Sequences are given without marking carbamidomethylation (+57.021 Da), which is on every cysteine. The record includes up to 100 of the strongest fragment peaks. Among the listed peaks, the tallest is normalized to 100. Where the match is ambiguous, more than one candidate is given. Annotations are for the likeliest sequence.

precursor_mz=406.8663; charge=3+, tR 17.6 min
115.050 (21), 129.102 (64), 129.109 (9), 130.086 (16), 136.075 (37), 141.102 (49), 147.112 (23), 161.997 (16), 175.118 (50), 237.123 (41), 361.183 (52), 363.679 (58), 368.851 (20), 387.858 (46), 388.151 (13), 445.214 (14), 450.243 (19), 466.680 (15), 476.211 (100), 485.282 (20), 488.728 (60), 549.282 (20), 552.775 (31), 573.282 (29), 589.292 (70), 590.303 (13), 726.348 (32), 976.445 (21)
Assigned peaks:
mz,ion
175.118,y1
361.183,y3
476.211,y4
589.292,y5
726.348,y6
363.679,y6^2+
445.214,y7^2+
976.445,y8
488.728,y8^2+
136.075,imm Y
Interpretation: K[GG]SYHIDADR (confidence 99%)
PTMs: a diglycine remnant of ubiquitin on K1 | Share of listed intensity explained: 51% | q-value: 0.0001 | From protein: AMP deaminase 1 (Ampd1, Q3V1D3) | Residues: 319-327 | Taxon: Mus musculus | Precursor neutral mass: 1217.577 Da | Order not shown by the fragments: A7-D8

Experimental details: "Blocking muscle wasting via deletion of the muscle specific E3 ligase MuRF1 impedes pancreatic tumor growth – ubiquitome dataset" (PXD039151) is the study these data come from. The material is from Mus musculus. Sample conditions: material: tibialis anterior muscle (pooled); extract: diGly (K-ε-GG) ubiquitin remnant peptide enrichment. The peptides come from proteins digested with trypsin. The measurements used Orbitrap Fusion Lumos as the mass spectrometer and HCD for fragmentation.